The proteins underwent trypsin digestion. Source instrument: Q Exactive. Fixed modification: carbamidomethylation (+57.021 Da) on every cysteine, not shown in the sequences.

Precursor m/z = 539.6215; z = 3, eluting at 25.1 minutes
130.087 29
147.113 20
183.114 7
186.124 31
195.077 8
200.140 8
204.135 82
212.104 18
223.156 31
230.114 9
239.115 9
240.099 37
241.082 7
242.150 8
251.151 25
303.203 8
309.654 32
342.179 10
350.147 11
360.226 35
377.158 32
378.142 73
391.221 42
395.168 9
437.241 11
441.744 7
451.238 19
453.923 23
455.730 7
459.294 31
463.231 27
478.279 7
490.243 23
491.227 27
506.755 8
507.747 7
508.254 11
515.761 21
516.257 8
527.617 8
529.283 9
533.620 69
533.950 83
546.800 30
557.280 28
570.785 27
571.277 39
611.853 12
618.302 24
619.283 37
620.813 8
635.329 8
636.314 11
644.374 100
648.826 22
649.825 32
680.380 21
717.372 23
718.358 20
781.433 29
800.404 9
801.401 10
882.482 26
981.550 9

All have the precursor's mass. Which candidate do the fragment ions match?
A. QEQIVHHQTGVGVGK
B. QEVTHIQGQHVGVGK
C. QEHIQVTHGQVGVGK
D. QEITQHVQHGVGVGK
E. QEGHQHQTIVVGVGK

C
Ion types: b and y; matched: 8 for A, 8 for B, 17 for C, 8 for D and 6 for E.

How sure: 0.99
Annotation: y1-NH3 = 130.087, y1 = 147.113, y2-H2O = 186.124, y2 = 204.135, internal HI-CO = 223.156, a2 = 230.114, internal TH = 239.115, b2-H2O = 240.099, b2-NH3 = 241.082, internal IQ = 242.150, internal HI = 251.151, y3 = 303.203, b5-H2O 2+ = 309.654, internal GQVG = 342.179, y4 = 360.226, b3-H2O = 377.158, b3-NH3 = 378.142, y8 2+ = 391.221, b3 = 395.168, y9 2+ = 441.744, y13 3+ = 453.923, y5 = 459.294, internal HIQV = 478.279, b4-H2O = 490.243, b4-NH3 = 491.227, b9-H2O 2+ = 506.755, b4 = 508.254, b9 2+ = 515.761, precursor-H2O 3+ = 533.620, precursor-NH3 3+ = 533.950, y11-NH3 2+ = 546.800, b10-H2O 2+ = 570.785, b10-NH3 2+ = 571.277, y12 2+ = 611.853, b5-H2O = 618.302, b5-NH3 = 619.283, b11-NH3 2+ = 620.813, b5 = 636.314, y7 = 644.374, b12-H2O 2+ = 648.826, y13 2+ = 680.380, b6-H2O = 717.372, b6-NH3 = 718.358, y8 = 781.433, y9 = 882.482, y10 = 981.550